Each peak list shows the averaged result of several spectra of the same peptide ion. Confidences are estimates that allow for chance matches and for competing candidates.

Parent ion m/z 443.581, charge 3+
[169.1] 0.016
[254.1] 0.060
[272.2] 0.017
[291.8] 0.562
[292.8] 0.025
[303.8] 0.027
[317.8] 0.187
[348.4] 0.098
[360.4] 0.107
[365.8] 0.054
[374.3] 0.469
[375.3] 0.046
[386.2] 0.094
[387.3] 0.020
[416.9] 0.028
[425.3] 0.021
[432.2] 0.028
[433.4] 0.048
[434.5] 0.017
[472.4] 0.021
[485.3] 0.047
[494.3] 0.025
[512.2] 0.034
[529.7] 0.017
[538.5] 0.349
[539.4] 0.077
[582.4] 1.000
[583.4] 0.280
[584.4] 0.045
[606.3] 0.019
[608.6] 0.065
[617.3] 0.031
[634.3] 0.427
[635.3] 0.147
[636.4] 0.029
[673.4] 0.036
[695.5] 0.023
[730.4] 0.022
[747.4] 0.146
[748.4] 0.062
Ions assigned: y4+ 582.4 | y4++ 291.8 | y5+ +L 695.5 | y5++ 348.4 | y6++ +H 416.9 | b6+ 634.3 | b6++ 317.8 | b7+ +L 747.4 | b7++ 374.3 | b7-NH3+ 730.4 | y4+ 13C 583.4 | b6+ 13C 635.3 | b7+ 13C 748.4
First choice: IRGIGHLC(+57.02)KM(+15.99)K - good
Calculated mass: 1327.7217 Da
Backbone bonds with an ion: 3 of 10
Protein match: L-serine dehydratase/L-threonine deaminase (Sds, P09367)

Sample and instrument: Sample source (organism): Rattus norvegicus. Fragmentation technique: CID. Fragment tolerance: 0.5 m/z.